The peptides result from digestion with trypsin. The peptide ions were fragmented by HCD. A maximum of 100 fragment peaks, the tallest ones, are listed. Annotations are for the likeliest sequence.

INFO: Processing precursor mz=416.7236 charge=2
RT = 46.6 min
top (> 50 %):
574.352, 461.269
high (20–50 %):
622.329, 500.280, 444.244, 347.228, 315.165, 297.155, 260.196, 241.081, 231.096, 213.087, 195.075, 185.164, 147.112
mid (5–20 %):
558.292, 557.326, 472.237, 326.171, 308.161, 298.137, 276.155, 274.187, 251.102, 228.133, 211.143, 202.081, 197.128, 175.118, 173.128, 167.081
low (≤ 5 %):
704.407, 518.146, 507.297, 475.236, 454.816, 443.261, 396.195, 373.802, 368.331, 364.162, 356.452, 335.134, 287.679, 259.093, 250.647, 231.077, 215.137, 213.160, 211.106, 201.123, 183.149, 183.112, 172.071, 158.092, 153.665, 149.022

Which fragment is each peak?
y(1) +K (147.11), y(2) +L (260.20), y(3) +S (347.23), y(4) +N (461.27), y(5) +I (574.35), y(5)++ (287.68), b(2) +EE (259.09), y(4)-H2O (443.26), y(4)-NH3 (444.24), y(5)-NH3 (557.33), b(2)-H2O (241.08), a(2) (231.10), int SL-CO (173.13), int SL-H2O (183.11), int SL (201.12), int NS (202.08), int IN (228.13), int INS-H2O (297.16), int INS (315.17)

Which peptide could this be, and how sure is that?
1. EEINSLK 98%

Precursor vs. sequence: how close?
The expected m/z is 416.7242, making the error -1.4 ppm.

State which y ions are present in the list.
y1, y2, y3, y4 and y5.

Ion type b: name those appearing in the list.
b2.

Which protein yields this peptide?
Elongation factor G 1 (fusA1, Q6MJ13, Bdellovibrio bacteriovorus), residues 370 to 376.